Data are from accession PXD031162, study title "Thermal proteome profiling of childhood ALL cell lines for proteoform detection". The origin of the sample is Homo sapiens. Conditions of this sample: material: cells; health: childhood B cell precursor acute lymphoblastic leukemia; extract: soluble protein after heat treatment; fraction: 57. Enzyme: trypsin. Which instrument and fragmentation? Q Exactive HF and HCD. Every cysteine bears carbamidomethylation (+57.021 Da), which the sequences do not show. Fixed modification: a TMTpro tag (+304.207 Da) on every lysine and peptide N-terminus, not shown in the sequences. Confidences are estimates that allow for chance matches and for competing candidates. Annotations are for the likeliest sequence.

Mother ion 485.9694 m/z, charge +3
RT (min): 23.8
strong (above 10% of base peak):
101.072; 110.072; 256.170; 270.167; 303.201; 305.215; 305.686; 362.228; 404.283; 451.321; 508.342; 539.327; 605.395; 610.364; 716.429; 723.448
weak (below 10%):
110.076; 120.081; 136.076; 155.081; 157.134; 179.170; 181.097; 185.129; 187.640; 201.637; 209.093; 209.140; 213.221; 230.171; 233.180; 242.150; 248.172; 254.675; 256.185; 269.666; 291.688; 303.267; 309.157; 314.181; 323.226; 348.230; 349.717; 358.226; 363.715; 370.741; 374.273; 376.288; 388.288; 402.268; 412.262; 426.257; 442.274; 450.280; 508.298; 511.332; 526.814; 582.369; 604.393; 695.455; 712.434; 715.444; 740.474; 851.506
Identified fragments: 451.321 (y1 +K); 508.342 (y2 +G); 254.675 (y2++); 605.395 (y3 +P); 303.201 (y3++); 402.268 (b1 +P); 539.327 (b2 +H); 270.167 (b2++); 610.364 (b3 +A); 305.686 (b3++); 723.448 (b4 +L); 362.228 (b4++); 851.506 (b5 +Q); 426.257 (b5++); 715.444 (y4-H2O); 716.429 (y4-NH3); 374.273 (a1); 511.332 (a2); 582.369 (a3); 695.455 (a4); 155.081 (internal-PG); 157.134 (internal-AL-CO); 185.129 (internal-AL); 242.150 (internal-LQ); 101.072 (imm Q); 110.072 (imm H); 305.215 (tag ion)
Leading candidate: PHALQPGK (99%)
Chemical formula: C54[13C]14H112N14[15N]4O16 | Calculated monoisotopic mass: 1454.8855 Da | Precursor mass error: +0.6 ppm | Cleavages seen: 7 of 7 | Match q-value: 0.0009 | Source protein: Dipeptidyl peptidase 9 (DPP9, Q86TI2) | Taxon: Homo sapiens | Stretches of unproven order: none